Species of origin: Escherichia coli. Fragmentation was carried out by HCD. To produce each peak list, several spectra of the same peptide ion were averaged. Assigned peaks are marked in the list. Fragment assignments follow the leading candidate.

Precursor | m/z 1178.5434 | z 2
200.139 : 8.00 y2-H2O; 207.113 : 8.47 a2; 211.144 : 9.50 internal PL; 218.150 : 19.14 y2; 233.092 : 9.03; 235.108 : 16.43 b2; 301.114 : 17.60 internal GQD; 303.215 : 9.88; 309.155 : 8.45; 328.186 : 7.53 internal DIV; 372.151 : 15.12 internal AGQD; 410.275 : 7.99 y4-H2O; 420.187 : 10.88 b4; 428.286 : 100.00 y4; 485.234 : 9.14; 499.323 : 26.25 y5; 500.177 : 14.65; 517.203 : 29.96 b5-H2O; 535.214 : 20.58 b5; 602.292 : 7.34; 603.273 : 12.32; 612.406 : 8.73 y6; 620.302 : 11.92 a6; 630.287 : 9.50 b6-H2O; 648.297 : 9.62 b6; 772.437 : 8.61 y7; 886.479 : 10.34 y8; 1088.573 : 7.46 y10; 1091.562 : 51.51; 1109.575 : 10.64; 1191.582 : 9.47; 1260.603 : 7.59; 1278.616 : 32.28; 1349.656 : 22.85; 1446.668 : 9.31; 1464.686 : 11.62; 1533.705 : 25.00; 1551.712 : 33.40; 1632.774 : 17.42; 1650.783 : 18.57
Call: YAGQDIVS[Deamidated]N[Deamidated]ASC[Carbamidomethyl]TTNC[Carbamidomethyl]LAPLAK [98%]
Monoisotopic mass: 2355.0723 Da
Matched intensity: 53%
Bonds covered: 11 of 21
Protein: Glyceraldehyde-3-phosphate dehydrogenase A (gapA, P0A9B2)
Species: Escherichia coli